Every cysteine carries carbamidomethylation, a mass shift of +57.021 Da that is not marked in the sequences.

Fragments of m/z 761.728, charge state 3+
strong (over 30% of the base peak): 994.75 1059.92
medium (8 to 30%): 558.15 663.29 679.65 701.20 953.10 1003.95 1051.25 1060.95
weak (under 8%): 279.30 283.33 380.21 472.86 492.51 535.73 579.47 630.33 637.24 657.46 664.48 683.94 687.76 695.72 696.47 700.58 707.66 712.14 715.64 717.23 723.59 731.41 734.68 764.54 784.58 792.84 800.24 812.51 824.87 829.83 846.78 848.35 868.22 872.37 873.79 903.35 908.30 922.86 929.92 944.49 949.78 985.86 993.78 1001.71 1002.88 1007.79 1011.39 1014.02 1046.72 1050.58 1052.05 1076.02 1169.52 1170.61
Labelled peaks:
y10 1169.52
b6 663.29
b9 +API 944.49
b11++ +GI 558.15
b13++ +NE 679.65
b19++ 1002.88
b20++ +I 1059.92
b20-H2O++ 1050.58
b6 M+1 664.48
y10 M+1 1170.61
Putative IDs:
1. DVPHLTAPIGINEGENFVTIF [very high, 99%]
PTMs: none | Theoretical neutral mass: 2282.1583 Da | Share of listed intensity explained: 39% | Backbone bonds with an ion: 6 of 20 | Precursor neutral mass: 2282.162 Da

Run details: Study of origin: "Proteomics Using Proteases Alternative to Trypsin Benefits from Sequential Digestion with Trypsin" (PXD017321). Source organism: Schizosaccharomyces pombe OY26. Sample details: strain: oy26; material: whole cell lysate; extract: in-gel digest with AspN. Protease: Asp-N. Instrument: LTQ Orbitrap Elite; fragmentation: CID. The fragment scans are low resolution (about ±0.5 m/z).